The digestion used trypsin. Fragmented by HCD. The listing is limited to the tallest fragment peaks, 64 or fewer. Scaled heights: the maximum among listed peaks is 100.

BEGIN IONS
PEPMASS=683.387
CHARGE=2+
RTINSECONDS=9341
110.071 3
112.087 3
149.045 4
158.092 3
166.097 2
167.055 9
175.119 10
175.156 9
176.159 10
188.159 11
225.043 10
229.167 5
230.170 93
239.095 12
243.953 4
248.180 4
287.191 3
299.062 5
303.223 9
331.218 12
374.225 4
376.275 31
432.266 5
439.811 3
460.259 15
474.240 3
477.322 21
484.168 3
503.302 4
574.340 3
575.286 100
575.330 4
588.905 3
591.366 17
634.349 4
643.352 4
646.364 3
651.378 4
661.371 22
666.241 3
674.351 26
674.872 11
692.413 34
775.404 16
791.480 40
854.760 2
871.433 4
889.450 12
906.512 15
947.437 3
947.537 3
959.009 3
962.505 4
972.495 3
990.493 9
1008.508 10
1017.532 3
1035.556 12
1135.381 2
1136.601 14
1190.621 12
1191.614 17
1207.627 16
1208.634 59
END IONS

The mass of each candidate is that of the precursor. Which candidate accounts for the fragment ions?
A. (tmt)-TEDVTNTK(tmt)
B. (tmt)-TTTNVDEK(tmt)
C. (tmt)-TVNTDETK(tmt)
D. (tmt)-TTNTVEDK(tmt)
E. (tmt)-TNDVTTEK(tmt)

A, peptide (tmt)-TEDVTNTK(tmt).

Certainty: 0.99
Annotated peaks: 230.17 tag ion, 303.22 a1+, 331.22 b1+, 376.28 y1+, 432.27 a2+, 460.26 b2+, 477.32 y2+, 574.34 y3-NH3+, 575.29 b3+, 591.37 y3+, 646.36 a4+, 674.35 b4+, 674.87 prec-NH3++, 692.41 y4+, 775.40 b5+, 791.48 y5+, 871.43 b6-H2O+, 889.45 b6+, 906.51 y6+, 990.49 b7+, 1017.53 y7-H2O+, 1035.56 y7+